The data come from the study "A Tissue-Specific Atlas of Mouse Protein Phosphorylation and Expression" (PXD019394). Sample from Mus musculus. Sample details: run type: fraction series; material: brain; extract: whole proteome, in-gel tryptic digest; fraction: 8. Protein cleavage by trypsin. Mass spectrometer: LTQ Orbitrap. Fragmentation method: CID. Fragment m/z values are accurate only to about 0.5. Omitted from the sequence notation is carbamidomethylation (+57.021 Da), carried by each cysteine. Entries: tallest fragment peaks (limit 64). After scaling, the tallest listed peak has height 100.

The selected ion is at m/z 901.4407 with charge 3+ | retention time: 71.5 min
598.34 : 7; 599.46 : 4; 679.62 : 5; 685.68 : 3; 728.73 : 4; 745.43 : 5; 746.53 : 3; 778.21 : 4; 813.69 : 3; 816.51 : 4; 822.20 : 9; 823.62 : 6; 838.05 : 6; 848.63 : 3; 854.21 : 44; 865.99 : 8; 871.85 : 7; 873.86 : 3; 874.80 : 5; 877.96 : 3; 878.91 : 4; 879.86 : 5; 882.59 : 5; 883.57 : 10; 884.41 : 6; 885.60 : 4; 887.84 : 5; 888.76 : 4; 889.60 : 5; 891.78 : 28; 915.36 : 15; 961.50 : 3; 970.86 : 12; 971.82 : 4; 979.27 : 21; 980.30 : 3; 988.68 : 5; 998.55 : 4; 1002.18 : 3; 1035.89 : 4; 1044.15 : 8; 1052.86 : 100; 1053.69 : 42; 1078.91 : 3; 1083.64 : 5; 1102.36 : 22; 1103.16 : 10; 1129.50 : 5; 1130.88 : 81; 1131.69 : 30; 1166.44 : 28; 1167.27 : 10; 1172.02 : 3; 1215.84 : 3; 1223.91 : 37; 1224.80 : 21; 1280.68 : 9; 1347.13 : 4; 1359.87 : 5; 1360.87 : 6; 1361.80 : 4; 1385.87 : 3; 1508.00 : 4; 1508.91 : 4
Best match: AALDAGVFQSVWVSTDHDEIEN(+0.98)VAK
Certainty: moderate, 65%
Also possible: AALDAGVFQ(+0.98)SVWVSTDHDEIENVAK [very low, 15%]
Neutral mass: 2701.300 Da
Ion assignments under the best match:
b7	598.34
b7 iso1	599.46
b8	745.43
b8 iso1	746.53
y14 2+	822.20
y23 3+	854.21
y16 2+	915.36
y17-H2O 2+ or y17-NH3 2+	970.86
y17 2+	979.27
y18-H2O 2+	1044.15
y18 2+	1052.86
y19 2+	1102.36
y20 2+	1130.88
y21 2+	1166.44
y22 2+	1223.91
y23 2+	1280.68